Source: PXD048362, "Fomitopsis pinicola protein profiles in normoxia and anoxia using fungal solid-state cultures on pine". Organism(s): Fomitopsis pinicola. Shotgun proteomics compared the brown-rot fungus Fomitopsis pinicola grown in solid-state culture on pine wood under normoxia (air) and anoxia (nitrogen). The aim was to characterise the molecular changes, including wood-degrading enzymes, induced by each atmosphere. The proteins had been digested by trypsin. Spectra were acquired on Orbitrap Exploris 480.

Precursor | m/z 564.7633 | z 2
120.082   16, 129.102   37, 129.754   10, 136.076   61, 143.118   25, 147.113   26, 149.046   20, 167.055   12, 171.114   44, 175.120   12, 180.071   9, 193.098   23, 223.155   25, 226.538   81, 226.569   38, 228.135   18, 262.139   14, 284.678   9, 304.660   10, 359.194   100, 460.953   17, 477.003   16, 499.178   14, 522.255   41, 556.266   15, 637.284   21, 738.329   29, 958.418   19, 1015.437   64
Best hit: LGGYTDYPDK
Confidence in the match: firm, 99%
PTMs: none
Elemental formula: C51H73N11O18
Mass error: -1.3 ppm
Bond coverage: 9 of 9
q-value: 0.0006
From protein: beta-galactosidase (FOMPIDRAFT_1152995, S8EYH2)
Residues: 850-859
Observed mass: 1127.512 Da
Peaks accounted for:
y1-H2O: 129.102
immonium Y: 136.076
a2: 143.118
y1: 147.113
b2: 171.114
b3: 228.135
y2: 262.139
y3: 359.194
y4: 522.255
y5: 637.284
y6: 738.329
y8: 958.418
y9: 1015.437